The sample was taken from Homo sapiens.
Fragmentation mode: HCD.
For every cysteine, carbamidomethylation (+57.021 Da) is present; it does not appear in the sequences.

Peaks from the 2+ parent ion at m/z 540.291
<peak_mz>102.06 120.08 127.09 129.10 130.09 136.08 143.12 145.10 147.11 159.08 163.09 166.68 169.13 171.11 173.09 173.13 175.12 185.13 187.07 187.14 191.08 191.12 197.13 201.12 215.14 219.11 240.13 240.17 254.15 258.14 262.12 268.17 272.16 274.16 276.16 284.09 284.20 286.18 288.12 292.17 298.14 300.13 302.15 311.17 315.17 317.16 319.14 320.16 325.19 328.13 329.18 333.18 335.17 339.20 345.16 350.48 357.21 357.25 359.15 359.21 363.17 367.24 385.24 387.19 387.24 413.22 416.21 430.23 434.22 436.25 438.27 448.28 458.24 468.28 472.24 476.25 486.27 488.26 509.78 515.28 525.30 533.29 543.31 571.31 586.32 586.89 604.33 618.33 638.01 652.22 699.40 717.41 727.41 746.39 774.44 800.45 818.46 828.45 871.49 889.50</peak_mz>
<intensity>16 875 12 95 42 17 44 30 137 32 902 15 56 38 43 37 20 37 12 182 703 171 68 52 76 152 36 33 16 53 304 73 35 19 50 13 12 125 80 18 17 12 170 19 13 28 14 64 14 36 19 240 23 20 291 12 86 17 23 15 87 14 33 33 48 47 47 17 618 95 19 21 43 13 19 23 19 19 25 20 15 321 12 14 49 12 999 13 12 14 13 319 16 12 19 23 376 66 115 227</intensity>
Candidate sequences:
1. [Carbamyl]-FATIAVTGEK, 0.99
Modified residues: carbamylation on the N-terminus
Molecular formula: C48H78N12O16
Theoretical neutral mass: 1078.5659 Da
Bond coverage: 9 of 9
Annotation:
- 102.06: imm(E)
- 120.08: imm(F)
- 129.10: y_1-H2O
- 130.09: y_1-NH3
- 143.12: internal AV-CO
- 145.10: internal AT-CO
- 147.11: y_1
- 159.08: internal TG
- 163.09: a_1
- 171.11: internal AV
- 173.09: internal AT
- 173.13: internal VT-CO
- 185.13: internal IA
- 187.07: internal GE
- 187.14: internal TI-CO
- 191.08: b_1
- 197.13: internal TI-H2O
- 201.12: internal VT
- 215.14: internal TI
- 254.15: internal AVT-H2O
- 258.14: y_2-H2O
- 262.12: b_2
- 268.17: internal ATI-H2O
- 272.16: internal AVT
- 276.16: y_2
- 284.20: internal IAV
- 286.18: internal ATI
- 288.12: internal TGE
- 315.17: y_3-H2O
- 329.18: internal AVTG
- 333.18: y_3
- 335.17: a_3
- 345.16: b_3-H2O
- 357.21: internal ATIA
- 359.21: y_7²⁺
- 363.17: b_3
- 385.24: internal TIAV
- 387.19: internal VTGE
- 416.21: y_4-H2O
- 434.22: y_4
- 436.25: y_9-H2O²⁺
- 458.24: b_4-H2O
- 476.25: b_4
- 515.28: y_5-H2O
- 533.29: y_5
- 586.32: y_6-H2O
- 604.33: y_6
- 699.40: y_7-H2O
- 717.41: y_7
- 800.45: y_8-H2O
- 818.46: y_8
- 871.49: y_9-H2O
- 889.50: y_9